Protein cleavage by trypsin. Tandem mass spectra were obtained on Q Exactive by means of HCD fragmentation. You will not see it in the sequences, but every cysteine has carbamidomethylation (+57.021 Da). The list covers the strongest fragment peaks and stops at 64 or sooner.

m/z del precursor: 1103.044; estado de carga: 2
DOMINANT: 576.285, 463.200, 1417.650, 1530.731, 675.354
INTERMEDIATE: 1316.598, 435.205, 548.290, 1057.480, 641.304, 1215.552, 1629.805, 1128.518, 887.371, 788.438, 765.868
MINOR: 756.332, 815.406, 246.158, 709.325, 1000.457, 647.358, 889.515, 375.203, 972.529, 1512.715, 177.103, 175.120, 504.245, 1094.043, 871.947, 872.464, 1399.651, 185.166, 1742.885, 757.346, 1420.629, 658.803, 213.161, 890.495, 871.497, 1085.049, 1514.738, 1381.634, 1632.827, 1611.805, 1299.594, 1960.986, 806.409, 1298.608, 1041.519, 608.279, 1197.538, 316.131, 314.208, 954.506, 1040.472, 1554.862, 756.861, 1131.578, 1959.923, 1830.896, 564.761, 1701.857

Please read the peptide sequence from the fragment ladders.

Precursor (2+) at m/z 1103.044: neutral mass 2204.073 Da.

y ions read from the C-terminal end; the starting point is water plus a proton (19.018):
y1 175.120: +156.102 = R
y2 246.158: +71.038 = A
y3 375.203: +129.045 = E
y4 504.245: +129.042 = E
y5 641.304: +137.059 = H
y6 756.332: +115.028 = D
y7 887.371: +131.039 = M
y8 1000.457: +113.086 = L/I
y9 1057.480: +57.023 = G
y10 1128.518: +71.038 = A
y11 1215.552: +87.034 = S
y12 1316.598: +101.046 = T
y13 1417.650: +101.052 = T
y14 1530.731: +113.081 = L/I
y15 1629.805: +99.074 = V
y16 1742.885: +113.080 = L/I
What remains between the final y ion and the whole peptide (MH+)? 462.20 = unidentified residues

The b ions, taken from the N-terminus, build up from a proton (1.007):
b 316.131: +315.124 = a gap, perhaps E + W
b 463.200: +147.069 = F
b 576.285: +113.085 = L/I
b 675.354: +99.069 = V
b 788.438: +113.084 = L/I
b 1830.896: +1042.458 = unidentified residues
b 1959.923: +129.027 = E
Delta mass, final b ion to full peptide (MH+ minus water): 227.15 = a gap, perhaps A + R, or K + V

From these steps alone: [315.124]FLVLTTSAGLMDHEEAR. Leu and Ile weigh the same, so both are written L.

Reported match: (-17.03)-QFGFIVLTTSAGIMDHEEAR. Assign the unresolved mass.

(-17.03)-QFG weighs 315.122, for the gap of 315.124.
The whole peptide comes to 2204.057 Da, against 2204.073 measured.

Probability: 99%
Assignments: y1 = 175.120, int(IV-CO) = 185.166, int(IV) = 213.161, y2 = 246.158, int(VLT) = 314.208, b3 = 316.131, y3 = 375.203, a4 = 435.205, b4 = 463.200, y4 = 504.245, a5 = 548.290, y10²⁺ = 564.761, b5 = 576.285, y11²⁺ = 608.279, y5 = 641.304, a6 = 647.358, y12²⁺ = 658.803, b6 = 675.354, y13²⁺ = 709.325, y6 = 756.332, y14-H2O²⁺ = 756.861, y14²⁺ = 765.868, b7 = 788.438, y15²⁺ = 815.406, y16²⁺ = 871.947, b8-NH3 = 872.464, y7 = 887.371, b9-H2O = 972.529, y8 = 1000.457, y9 = 1057.480, precursor-H2O²⁺ = 1094.043, y10 = 1128.518, b11-NH3 = 1131.578, y11-H2O = 1197.538, y11 = 1215.552, y12 = 1316.598, y13 = 1417.650, y14-H2O = 1512.715, y14 = 1530.731, y15 = 1629.805, y16 = 1742.885, b17 = 1830.896, b18 = 1959.923